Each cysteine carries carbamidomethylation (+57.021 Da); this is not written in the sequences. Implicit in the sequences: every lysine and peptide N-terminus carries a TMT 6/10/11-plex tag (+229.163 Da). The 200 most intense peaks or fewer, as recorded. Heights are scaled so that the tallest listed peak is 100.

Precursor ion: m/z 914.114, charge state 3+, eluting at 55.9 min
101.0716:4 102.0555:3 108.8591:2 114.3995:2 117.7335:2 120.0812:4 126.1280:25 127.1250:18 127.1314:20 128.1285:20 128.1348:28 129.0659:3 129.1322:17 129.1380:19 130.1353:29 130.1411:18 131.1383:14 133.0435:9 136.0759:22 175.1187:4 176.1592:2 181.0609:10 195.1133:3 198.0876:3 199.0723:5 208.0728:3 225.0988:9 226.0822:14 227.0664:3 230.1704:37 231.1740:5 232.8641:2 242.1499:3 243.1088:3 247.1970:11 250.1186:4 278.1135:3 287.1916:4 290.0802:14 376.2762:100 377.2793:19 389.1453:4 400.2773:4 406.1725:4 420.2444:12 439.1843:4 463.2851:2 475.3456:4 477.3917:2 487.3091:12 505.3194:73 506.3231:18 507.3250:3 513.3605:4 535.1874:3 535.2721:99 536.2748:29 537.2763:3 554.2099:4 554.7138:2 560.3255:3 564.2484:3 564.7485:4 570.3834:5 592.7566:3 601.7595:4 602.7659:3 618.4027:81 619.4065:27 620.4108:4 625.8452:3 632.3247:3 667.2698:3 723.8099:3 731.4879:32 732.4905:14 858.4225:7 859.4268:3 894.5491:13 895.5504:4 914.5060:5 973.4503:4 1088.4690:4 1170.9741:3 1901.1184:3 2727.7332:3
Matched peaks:
ion	m/z
y1	376.2762
b2	535.2721
y3	618.4027
y2	505.3194
whole tag	230.1704
y4	731.4879
reporter	130.1353
b2 13C	536.2748
reporter	128.1348
y3 13C	619.4065
reporter	126.1280
immonium Y	136.0759
reporter	128.1285
reporter	127.1314
y1 13C	377.2793
reporter	129.1380
reporter	127.1250
reporter	130.1411
y2 13C	506.3231
reporter	129.1322
reporter	131.1383
internal-CE	290.0802
y4 13C	732.4905
y5	894.5491
y2-H2O	487.3091
b1	420.2444
immonium C(cam)	133.0435
b5	858.4225
whole tag 13C	231.1740
internal-QNY	406.1725
internal-PPEDD	554.2099
b6	973.4503
b7	1088.4690
immonium Q	101.0716
y3 13C2	620.4108
internal-NY-CO	250.1186
y5 13C	895.5504
internal-DPPE	439.1843
internal-QN	243.1088
internal-PP	195.1133
b5 13C	859.4268
b3	632.3247
b2 13C2	537.2763
internal-IQ	242.1499
internal-NY	278.1135
y2 13C2	507.3250
immonium E	102.0555
Ranked matches:
  W(kyn)DPPEDDGGCEIQNYILEK (strong, 90%)
Modified residues: oxidation to kynurenine on W1
Elemental formula: C114[13C]8H184N26[15N]2O41S
Theoretical neutral mass: 2739.3104 Da
Bond coverage: 11 of 18
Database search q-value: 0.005
Organism: Mus musculus
Precursor neutral mass: 2739.320 Da
Residues whose order the peaks leave open: P4-E5, G8-N14

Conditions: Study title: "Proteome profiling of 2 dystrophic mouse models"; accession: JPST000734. Sample origin: Mus musculus. Sample details: strain: C57BL/6 background; material: tibialis anterior muscle; health: mixed: healthy and Duchenne muscular dystrophy models; time: 80 weeks of age; multiplexed genotypes: wild type, mdx, mdx52 (3 mice each); fraction: IEF fraction 04. Protease for the digest: trypsin. Instrument: Q Exactive, HCD.